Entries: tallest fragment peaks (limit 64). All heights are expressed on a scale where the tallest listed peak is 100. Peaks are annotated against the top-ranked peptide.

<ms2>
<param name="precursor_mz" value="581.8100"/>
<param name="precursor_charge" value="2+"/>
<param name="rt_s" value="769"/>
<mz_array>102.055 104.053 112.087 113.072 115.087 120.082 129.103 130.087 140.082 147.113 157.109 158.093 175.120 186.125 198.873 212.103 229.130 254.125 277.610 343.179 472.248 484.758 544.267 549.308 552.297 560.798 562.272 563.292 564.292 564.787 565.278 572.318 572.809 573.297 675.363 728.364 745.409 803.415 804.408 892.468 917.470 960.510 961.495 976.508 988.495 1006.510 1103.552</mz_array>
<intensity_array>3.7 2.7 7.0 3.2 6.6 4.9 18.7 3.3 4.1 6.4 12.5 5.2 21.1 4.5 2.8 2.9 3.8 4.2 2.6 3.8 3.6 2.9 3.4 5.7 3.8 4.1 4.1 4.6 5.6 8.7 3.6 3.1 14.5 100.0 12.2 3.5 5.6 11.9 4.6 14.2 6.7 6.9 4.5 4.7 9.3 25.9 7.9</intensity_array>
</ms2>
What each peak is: 175.120 [y1+]; 745.409 [y7+]; 892.468 [y8+]; 1006.510 [y9+]; 562.272 [b5+]; 675.363 [b6+]; 803.415 [b7+]; 917.470 [b8+]; 988.495 [b9+]; 157.109 [y1-H2O+]; 158.093 [y1-NH3+]; 229.130 [y2-NH3+]; 343.179 [y3-NH3+]; 728.364 [y7-NH3+]; 254.125 [b2-NH3+]; 544.267 [b5-H2O+]; 960.510 [a9+]; 572.809 [precursor-H2O++]; 573.297 [precursor-NH3++]; 112.087 [imm R-NH3]; 120.082 [imm F]
Leading candidate: RNFGSLQNAR
Conf.: 0.99
Alternatives: none
Mods: none; Elemental formula: C48H79N19O15; Precursor mass error: +4.4 ppm; Backbone bonds with an ion: 8 of 9; Residues the ladder does not order: G4-S5

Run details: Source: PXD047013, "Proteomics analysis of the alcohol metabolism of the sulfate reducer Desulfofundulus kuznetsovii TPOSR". Source species: Desulfofundulus sp. TPOSR. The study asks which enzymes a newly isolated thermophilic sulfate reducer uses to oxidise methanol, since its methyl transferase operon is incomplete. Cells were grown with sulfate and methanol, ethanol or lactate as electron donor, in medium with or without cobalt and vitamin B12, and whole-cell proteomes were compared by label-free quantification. Experimental condition: strain: TPOSR (DSM 110707); genome: GCF_011393055.1; material: cells; treatment: lactate (20 mM) as electron donor; time: mid-exponential phase. Cleavage enzyme: trypsin. MS instrument: Orbitrap Exploris 480 | fragmentation: HCD.